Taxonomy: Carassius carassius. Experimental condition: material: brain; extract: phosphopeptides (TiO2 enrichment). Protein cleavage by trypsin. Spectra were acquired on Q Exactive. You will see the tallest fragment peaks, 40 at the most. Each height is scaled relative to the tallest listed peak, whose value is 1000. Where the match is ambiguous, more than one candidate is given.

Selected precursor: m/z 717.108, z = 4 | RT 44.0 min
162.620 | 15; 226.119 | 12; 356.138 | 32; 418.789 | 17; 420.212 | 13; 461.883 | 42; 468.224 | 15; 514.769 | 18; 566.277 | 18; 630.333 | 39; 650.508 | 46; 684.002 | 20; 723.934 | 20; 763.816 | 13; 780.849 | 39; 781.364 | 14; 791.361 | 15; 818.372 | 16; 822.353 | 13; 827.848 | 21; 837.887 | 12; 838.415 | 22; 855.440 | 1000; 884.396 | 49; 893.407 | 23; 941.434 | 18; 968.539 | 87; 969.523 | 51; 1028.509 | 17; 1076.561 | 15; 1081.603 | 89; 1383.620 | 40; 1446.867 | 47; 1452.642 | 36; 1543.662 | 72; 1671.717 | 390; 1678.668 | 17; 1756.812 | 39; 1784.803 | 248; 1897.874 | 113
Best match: MSHPIKNTSDANSC[Carbamidomethyl]QIIIPQNQVNR (good)
Monoisotopic mass: 2864.4021 Da
Backbone bonds with an ion: 9 of 24
Neutral mass: 2864.403 Da
Order not shown by the fragments: M1-H3, P4-I5, K6-S13, P19-Q20, N21-R25
Ion assignments:
* 226.119 = int PQ
* 356.138 = b3+
* 461.883 = b13+++
* 566.277 = b5+
* 630.333 = y5+
* 763.816 = b14-NH3++
* 827.848 = b15-NH3++
* 838.415 = y7-NH3+
* 855.440 = y7+
* 884.396 = b16-NH3++
* 968.539 = y8+
* 1081.603 = y9+
* 1383.620 = b13+
* 1543.662 = b14+
* 1671.717 = b15+
* 1756.812 = a16+
* 1784.803 = b16+
* 1897.874 = b17+